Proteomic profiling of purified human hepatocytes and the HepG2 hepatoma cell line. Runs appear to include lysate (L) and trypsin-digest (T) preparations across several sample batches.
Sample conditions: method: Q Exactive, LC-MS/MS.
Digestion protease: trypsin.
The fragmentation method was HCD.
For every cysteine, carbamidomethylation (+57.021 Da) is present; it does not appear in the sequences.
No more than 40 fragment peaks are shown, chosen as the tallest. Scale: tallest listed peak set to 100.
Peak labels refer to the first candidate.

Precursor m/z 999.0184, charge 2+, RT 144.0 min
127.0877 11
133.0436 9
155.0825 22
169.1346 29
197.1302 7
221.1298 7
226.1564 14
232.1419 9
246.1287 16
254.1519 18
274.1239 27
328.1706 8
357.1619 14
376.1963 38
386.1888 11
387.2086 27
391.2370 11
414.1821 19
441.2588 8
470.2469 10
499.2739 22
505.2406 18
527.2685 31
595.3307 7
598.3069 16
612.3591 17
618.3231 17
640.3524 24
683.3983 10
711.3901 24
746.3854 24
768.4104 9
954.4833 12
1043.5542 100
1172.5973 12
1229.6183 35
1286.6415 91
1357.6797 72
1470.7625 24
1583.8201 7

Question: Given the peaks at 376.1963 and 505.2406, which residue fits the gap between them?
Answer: gap=129.0443; residue=glutamine (Q) with deamidation; residue mass=129.0426

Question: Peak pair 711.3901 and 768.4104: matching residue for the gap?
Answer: Between the peaks lies a gap of 57.0203, matching glycine (G), for which the residue mass is 57.0215.

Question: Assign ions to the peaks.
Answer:
  127.0877 a2
  133.0436 immonium C(cam)
  155.0825 b2
  169.1346 int(PV-28)
  197.1302 int(PV)
  226.1564 a3
  232.1419 y2
  246.1287 int(CL-28)
  254.1519 b3
  274.1239 int(CL)
  357.1619 int(PVC)
  376.1963 y4
  386.1888 a4
  387.2086 int(CLL)
  414.1821 b4
  470.2469 int(PVCL)
  499.2739 a5
  505.2406 y5
  527.2685 b5
  612.3591 a6
  618.3231 y6
  640.3524 b6
  683.3983 a7
  711.3901 b7
  746.3854 y7
  768.4104 b8
  954.4833 b10
  1043.5542 y10
  1172.5973 y11
  1229.6183 y12
  1286.6415 y13
  1357.6797 y14
  1470.7625 y15

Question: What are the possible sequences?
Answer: GPVCLLAGGEPTVQLQ[Deamidated]GSGR (very high, 99%)

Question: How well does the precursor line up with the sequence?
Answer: Referenced to the computed m/z of 999.0097, the error is +8.7 ppm.

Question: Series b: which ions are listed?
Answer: b2, b3, b4, b5, b6, b7, b8 and b10.

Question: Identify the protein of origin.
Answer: Glycerate kinase (GLYCTK, Q8IVS8), residues 400 to 419.